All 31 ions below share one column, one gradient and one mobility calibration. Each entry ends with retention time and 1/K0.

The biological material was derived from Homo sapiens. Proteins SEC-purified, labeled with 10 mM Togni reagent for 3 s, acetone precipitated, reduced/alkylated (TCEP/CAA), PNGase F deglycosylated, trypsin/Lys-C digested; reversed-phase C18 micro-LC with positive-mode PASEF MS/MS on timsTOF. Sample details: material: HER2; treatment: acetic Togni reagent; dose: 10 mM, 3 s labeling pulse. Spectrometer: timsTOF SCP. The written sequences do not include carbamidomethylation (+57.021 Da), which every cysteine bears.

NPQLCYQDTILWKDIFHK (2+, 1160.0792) RT 32.9 min; 1/K0 = 1.316
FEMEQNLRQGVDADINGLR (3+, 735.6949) RT 26.9 min; 1/K0 = 0.878
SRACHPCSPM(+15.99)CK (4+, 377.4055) RT 12.9 min; 1/K0 = 0.713
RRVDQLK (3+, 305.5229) RT 13.2 min; 1/K0 = 0.686
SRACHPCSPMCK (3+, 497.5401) RT 14.2 min; 1/K0 = 0.811
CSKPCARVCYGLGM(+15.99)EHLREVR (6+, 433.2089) RT 17.7 min; 1/K0 = 0.788
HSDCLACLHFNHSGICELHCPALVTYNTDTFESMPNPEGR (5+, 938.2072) RT 29.9 min; 1/K0 = 0.978
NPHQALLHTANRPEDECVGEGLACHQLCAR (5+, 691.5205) RT 19.8 min; 1/K0 = 0.961
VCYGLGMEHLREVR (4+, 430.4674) RT 21.8 min; 1/K0 = 0.779
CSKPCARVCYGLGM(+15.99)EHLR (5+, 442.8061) RT 17.6 min; 1/K0 = 0.799
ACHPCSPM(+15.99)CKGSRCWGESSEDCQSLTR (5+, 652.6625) RT 16.7 min; 1/K0 = 0.833
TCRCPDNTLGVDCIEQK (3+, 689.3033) RT 19.2 min; 1/K0 = 0.856
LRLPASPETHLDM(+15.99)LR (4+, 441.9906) RT 23.4 min; 1/K0 = 0.789
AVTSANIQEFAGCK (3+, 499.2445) RT 21.9 min; 1/K0 = 0.790
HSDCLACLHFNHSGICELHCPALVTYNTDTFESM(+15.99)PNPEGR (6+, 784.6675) RT 29.0 min; 1/K0 = 0.873
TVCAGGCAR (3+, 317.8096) RT 13.6 min; 1/K0 = 0.696
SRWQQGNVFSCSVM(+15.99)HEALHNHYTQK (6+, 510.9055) RT 20.2 min; 1/K0 = 0.791
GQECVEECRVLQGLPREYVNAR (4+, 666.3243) RT 25.3 min; 1/K0 = 0.917
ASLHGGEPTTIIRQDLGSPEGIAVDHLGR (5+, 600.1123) RT 26.6 min; 1/K0 = 0.920
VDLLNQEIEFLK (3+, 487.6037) RT 32.9 min; 1/K0 = 0.784
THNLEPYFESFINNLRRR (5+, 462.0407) RT 32.5 min; 1/K0 = 0.753
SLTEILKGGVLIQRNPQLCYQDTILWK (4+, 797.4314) RT 33.5 min; 1/K0 = 0.792
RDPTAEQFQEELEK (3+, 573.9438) RT 21.7 min; 1/K0 = 0.800
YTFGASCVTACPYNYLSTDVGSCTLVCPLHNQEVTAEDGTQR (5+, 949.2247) RT 32.0 min; 1/K0 = 1.096
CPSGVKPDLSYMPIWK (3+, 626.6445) RT 29.3 min; 1/K0 = 0.858
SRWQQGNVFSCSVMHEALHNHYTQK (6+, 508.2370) RT 24.0 min; 1/K0 = 0.793
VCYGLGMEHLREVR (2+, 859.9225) RT 21.8 min; 1/K0 = 1.158
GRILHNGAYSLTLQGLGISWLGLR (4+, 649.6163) RT 35.7 min; 1/K0 = 0.838
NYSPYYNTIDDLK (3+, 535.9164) RT 25.5 min; 1/K0 = 0.826
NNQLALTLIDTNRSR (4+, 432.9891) RT 25.9 min; 1/K0 = 0.753
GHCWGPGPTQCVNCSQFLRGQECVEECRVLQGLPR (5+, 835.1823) RT 28.5 min; 1/K0 = 0.974